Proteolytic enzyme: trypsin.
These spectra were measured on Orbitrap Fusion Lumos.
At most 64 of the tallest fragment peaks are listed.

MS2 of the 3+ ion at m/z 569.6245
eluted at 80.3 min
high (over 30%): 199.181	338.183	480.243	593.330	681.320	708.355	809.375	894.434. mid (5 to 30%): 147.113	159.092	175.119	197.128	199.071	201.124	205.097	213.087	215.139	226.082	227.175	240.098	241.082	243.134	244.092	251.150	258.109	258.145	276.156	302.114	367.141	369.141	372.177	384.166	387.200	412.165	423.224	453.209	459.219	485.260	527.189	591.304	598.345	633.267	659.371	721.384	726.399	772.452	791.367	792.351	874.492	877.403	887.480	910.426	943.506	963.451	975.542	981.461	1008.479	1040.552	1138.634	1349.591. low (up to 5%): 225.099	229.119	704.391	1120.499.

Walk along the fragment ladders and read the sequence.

The precursor ion at m/z 569.6245 carries charge 3+, so its neutral mass is 1705.852 Da.

Reading the y ions from the C-terminus, with water plus a proton (19.018) as the start:
y1 175.119: +156.101 = R
y2 338.183: +163.064 = Y
y3 453.209: +115.026 = D
y5 681.320: +228.111 = tentatively D + L/I, or E + V, or M + P, order unknown
y6 809.375: +128.055 = Q
y7 910.426: +101.051 = T
y8 981.461: +71.035 = A
MH+ minus the last y ion: 725.40 = a gap of unknown composition

b ions, from the N-terminus, starting at a proton (1.007):
b2 227.175: +226.168 = a mass that would fit L/I + L/I
b 598.345: +371.170 = a gap of unknown composition
b 726.399: +128.054 = Q

So far the sequence reads {226.168}{371.170}QATQ{228.111}DYR, with masses in place of the unread parts.

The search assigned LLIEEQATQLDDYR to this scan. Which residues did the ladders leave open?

The gap of 226.168 is LL, calculated 226.168.
The gap of 371.170 is IEE, calculated 371.169.
The gap of 228.111 is LD, calculated 228.111.
The whole peptide comes to 1705.852 Da, against 1705.852 measured.

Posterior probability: 99%
Matched peaks: 175.119 = y1+, 338.183 = y2+, 453.209 = y3+, 681.320 = y5+, 809.375 = y6+, 910.426 = y7+, 981.461 = y8+, 227.175 = b2+, 598.345 = b5+, 726.399 = b6+, 791.367 = y6-H2O+, 792.351 = y6-NH3+, 963.451 = y8-H2O+, 1349.591 = y11-H2O+, 199.181 = a2+, 201.124 = internal LD-CO, 215.139 = internal IE-CO, 229.119 = internal LD, 240.098 = internal EQ-H2O, 243.134 = internal IE, 258.109 = internal EQ, 372.177 = internal IEE, 485.260 = internal LIEE